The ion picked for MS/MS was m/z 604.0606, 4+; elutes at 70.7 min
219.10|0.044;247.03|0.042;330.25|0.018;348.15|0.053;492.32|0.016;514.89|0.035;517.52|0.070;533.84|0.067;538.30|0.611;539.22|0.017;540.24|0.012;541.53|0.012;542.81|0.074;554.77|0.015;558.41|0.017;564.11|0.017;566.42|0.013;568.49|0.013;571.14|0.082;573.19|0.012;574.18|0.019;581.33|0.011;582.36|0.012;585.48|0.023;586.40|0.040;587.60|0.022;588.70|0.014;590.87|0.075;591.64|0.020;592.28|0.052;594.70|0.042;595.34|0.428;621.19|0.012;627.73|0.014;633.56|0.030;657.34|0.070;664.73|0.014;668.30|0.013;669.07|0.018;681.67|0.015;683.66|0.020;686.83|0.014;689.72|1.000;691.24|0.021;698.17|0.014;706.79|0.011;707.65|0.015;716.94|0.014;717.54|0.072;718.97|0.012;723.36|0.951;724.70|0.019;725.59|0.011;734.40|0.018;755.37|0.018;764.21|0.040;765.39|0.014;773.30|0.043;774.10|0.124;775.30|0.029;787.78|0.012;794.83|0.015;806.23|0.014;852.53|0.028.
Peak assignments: 689.72 is y18+++, 247.03 is b2, 348.15 is b3, 219.10 is a2, 723.36 is y19+++ or b19+++
Putative peptide: DMTPAQIDEVLKNHSEIVFAR - confident
Modified residues: none | Precursor error: +1.1 ppm | Intensity explained: 44% | Backbone bonds with an ion: 2 of 20 | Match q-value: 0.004 | Source protein: Sodium/potassium-transporting ATPase subunit alpha (CGI_10005591, K1R0L4) | Location: 699-719 | Species: Magallana gigas | Observed mass: 2412.213 Da | Order taken from the database: D1-M2, P4-R21

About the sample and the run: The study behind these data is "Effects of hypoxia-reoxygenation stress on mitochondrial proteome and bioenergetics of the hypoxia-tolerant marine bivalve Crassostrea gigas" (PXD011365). Sample source (organism): Magallana gigas. Recorded for this sample: material: gill mitochondria. The proteins had been digested by trypsin. Fragmented using CID. Fragment masses are of low resolution, good to about 0.5 m/z.